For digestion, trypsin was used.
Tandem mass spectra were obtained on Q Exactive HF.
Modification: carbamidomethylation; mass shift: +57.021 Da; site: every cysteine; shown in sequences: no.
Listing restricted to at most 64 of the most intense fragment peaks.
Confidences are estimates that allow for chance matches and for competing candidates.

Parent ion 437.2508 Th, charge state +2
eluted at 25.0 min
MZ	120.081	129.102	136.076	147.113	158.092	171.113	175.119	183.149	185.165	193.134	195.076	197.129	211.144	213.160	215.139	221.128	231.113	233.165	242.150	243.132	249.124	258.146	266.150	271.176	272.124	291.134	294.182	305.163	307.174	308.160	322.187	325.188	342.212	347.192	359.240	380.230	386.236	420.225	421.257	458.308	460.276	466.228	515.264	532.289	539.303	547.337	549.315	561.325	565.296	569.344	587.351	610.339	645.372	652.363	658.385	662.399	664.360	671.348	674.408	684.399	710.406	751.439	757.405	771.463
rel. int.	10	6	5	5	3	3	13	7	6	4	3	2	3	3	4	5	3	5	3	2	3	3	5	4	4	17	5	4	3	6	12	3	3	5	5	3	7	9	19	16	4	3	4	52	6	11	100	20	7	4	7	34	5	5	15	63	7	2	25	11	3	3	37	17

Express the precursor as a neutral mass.
872.487 Da, found by subtracting 1.00728 from the m/z and multiplying the difference by 2.

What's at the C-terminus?
It is arginine (R).

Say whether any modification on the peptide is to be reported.
No modifications to list.

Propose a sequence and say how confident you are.
NPLQVFR
Assignment confidence: 0.99

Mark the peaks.
m/z 120.081: immonium F
m/z 158.092: y1-NH3+
m/z 175.119: y1+
m/z 183.149: int. PL-CO
m/z 195.076: b2-NH3+
m/z 211.144: int. PL
m/z 242.150: int. LQ
m/z 305.163: y2-NH3+
m/z 307.174: b3-H2O+
m/z 308.160: b3-NH3+
m/z 322.187: y2+
m/z 325.188: b3+
m/z 380.230: y6++
m/z 421.257: y3+
m/z 532.289: y4-NH3+
m/z 549.315: y4+
m/z 645.372: y5-NH3+
m/z 662.399: y5+

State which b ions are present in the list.
b3.

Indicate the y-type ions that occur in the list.
y1, y2, y3, y4, y5 and y6.

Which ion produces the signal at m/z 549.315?
The peak at m/z 549.315 is the ion y4+, which here means the last 4 residues (QVFR), charge 1+.

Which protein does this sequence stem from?
Uncharacterized protein (PPAR00522_LOCUS18889, A0A7S0VPD8, Polytomella parva), residues 376 to 382.